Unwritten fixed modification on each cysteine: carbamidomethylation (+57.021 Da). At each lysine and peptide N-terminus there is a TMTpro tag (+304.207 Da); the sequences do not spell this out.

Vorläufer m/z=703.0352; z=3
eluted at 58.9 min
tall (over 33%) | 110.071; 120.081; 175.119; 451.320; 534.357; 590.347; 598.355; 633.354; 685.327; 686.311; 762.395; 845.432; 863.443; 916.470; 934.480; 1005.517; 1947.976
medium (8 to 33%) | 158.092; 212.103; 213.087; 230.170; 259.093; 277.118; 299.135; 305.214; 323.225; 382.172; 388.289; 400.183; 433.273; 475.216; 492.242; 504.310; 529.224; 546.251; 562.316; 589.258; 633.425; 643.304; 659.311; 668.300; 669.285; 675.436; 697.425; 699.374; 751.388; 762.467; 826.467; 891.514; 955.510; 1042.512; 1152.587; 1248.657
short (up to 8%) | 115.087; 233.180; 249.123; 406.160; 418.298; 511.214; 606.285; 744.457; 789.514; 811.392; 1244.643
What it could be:
  QAEETAAFEEVM[+15.9949]K: 0.99
Mods: oxidation on M12
Chemical formula: C79[13C]14H149N17[15N]4O31S
Error: +1.8 ppm
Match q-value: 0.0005
Neutral mass: 2106.084 Da
Residues whose order the peaks leave open: none
Ion assignments:
120.081 → imm F
249.123 → internal-FE-CO
259.093 → internal-EE
277.118 → internal-FE
305.214 → intact tag
406.160 → internal-FEE
433.273 → b1+
451.320 → y1+
504.310 → b2+
534.357 → y2-CH4SO+
598.355 → y2+
633.354 → b3+
633.425 → y3-CH4SO+
697.425 → y3+
762.395 → b4+
762.467 → y4-CH4SO+
826.467 → y4+
845.432 → b5-H2O+
863.443 → b5+
891.514 → y5-CH4SO+
916.470 → b6-H2O+
934.480 → b6+
955.510 → y5+
1005.517 → b7+
1152.587 → b8+
1244.643 → y8+

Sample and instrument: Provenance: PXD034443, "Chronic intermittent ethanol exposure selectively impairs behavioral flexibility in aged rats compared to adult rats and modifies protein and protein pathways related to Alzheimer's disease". The sample was obtained from Rattus norvegicus. The sample: material: hippocampus; time: aged (70 weeks old at start); tmt mix: ethanol gavage and water gavage rats; fraction: 13. The digestion used trypsin. Spectra from Q Exactive HF.